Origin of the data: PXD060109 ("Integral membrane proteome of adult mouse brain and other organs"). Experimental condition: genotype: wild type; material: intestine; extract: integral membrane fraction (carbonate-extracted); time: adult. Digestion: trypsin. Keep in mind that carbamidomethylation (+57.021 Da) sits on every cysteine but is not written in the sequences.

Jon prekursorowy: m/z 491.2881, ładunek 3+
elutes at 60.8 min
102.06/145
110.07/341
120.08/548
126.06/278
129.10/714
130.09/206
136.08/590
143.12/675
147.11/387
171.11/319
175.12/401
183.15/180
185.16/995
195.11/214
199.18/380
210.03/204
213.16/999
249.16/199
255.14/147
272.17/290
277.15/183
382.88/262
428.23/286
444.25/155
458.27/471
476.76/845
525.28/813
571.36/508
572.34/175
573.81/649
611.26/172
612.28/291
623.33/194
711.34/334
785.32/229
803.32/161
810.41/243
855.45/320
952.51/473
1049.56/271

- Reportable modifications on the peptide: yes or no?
  No, none to report.

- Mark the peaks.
  147.11 y1 +K; 444.25 y4 +PAE; 572.34 y5 +K; 855.45 y8 +PAD; 428.23 y8(2+); 952.51 y9 +P; 476.76 y9(2+); 1049.56 y10 +P; 525.28 y10(2+); 573.81 y11(2+) +P; 382.88 y11(3+); 213.16 b2 +VL; 129.10 y1-H2O; 130.09 y1-NH3; 185.16 a2; 195.11 int. PP; 102.06 E immonium

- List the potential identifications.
  VLLPPPPADKPAEK
Chance of being right: 0.99